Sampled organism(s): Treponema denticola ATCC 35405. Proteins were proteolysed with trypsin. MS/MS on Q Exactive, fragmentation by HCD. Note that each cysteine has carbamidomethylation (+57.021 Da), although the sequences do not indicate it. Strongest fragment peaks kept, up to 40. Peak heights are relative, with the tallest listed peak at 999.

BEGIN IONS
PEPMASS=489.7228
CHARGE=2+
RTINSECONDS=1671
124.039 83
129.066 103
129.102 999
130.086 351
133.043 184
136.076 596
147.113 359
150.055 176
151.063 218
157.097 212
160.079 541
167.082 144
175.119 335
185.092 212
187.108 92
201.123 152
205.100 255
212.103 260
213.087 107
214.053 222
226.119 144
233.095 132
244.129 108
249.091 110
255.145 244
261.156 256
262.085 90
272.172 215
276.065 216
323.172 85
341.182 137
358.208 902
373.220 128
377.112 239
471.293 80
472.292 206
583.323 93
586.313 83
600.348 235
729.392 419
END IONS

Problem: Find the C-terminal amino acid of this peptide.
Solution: It is lysine (K).

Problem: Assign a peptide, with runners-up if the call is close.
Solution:
1. MTCDIPNK, near certain, 99%

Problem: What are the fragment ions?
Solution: y1 147.113 | y2 261.156 | y3 358.208 | y4 471.293 | y5 586.313 | b2 233.095 | y1-H2O 129.102 | y1-NH3 130.086 | y2-NH3 244.129 | y3-NH3 341.182 | a2 205.100 | int. TCD 377.112 | Imm-C(cam) 133.043

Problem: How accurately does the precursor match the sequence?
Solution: By calculation the m/z is 489.7228, which means an error of 0.0 ppm.

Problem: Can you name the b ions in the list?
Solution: b2.

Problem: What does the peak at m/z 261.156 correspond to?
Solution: The m/z 261.156 peak is y2, meaning the last 2 residues (NK), charge 1+.

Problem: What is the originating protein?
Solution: DNA-directed RNA polymerase subunit beta (rpoB, Q73JJ7), residues 805 to 812.